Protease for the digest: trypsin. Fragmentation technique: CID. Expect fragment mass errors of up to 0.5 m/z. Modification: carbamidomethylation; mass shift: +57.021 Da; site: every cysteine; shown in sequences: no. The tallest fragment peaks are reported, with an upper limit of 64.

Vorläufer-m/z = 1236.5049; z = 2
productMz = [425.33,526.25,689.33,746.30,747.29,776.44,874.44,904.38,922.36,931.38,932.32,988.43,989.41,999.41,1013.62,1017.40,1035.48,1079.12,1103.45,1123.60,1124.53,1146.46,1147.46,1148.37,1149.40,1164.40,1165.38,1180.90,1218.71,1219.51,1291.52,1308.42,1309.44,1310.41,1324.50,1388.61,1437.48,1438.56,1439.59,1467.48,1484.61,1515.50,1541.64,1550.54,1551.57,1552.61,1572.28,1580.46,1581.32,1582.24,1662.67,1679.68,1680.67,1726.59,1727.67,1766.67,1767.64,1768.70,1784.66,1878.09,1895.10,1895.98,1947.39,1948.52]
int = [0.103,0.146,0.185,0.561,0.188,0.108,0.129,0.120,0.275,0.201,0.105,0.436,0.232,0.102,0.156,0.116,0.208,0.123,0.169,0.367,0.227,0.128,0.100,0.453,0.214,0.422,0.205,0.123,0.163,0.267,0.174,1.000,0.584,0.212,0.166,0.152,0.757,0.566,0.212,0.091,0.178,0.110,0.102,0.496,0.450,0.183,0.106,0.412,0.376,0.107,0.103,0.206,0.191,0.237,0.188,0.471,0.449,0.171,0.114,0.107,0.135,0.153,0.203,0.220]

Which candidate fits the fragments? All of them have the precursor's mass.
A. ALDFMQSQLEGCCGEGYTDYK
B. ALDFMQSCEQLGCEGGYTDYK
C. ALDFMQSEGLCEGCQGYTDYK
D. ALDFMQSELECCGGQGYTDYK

Answer: D
Matched b and y ions per candidate: 14 for A, 11 for B, 14 for C and 22 for D.

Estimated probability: 99%
Explained peaks: 526.25: y4 | 689.33: y5 or b6-NH3 | 746.30: y6 | 747.29: y6 M+1 | 874.44: y7 | 904.38: b8-H2O | 922.36: b8 | 931.38: y8 | 932.32: y8 M+1 | 988.43: y9 | 989.41: y9 M+1 | 1013.62: y17++ | 1017.40: b9-H2O | 1035.48: b9 | 1146.46: b10-H2O | 1148.37: y10 | 1149.40: y10 M+1 | 1164.40: b10 | 1165.38: b10 M+1 | 1308.42: y11 | 1309.44: y11 M+1 | 1324.50: b11 | 1437.48: y12 | 1438.56: y12 M+1 | 1467.48: b12-NH3 | 1484.61: b12 | 1541.64: b13 | 1550.54: y13 | 1551.57: y13 M+1 | 1662.67: y14-NH3 | 1679.68: y14 | 1680.67: y14 M+1 | 1726.59: b15 | 1727.67: b15 M+1 | 1766.67: y15 | 1767.64: y15 M+1